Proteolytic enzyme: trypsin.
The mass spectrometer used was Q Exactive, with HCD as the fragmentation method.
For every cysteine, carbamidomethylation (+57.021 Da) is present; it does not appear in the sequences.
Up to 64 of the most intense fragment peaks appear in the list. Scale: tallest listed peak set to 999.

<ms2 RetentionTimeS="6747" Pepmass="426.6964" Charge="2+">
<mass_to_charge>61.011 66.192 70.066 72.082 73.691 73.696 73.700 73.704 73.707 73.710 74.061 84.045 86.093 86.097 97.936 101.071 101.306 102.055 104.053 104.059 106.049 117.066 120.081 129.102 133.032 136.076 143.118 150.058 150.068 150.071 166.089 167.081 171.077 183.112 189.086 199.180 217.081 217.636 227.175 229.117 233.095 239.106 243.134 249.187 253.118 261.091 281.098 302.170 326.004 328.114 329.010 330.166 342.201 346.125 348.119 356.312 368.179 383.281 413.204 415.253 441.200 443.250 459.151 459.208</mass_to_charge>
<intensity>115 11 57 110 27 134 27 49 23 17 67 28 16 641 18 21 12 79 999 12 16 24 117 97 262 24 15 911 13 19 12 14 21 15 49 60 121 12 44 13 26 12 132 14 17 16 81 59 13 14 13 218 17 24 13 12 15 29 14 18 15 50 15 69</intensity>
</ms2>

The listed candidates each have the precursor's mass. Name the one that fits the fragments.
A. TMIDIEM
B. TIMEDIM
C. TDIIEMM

Option C: TDIIEMM. Matched b and y ions: 2 for A, 1 for B and 5 for C.

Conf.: 0.90
Explained peaks:
104.053 imm M
150.058 y1+
86.097 imm L/I
330.166 b3+
243.134 int. IE
217.081 b2+
281.098 y2+
102.055 imm E
74.061 a1+
199.180 int. II-CO
302.170 a3+
443.250 b4+
189.086 a2+
227.175 int. II
84.045 imm E-H2O
233.095 int. EM-CO
415.253 a4+
342.201 int. DII
261.091 int. EM
229.117 int. DI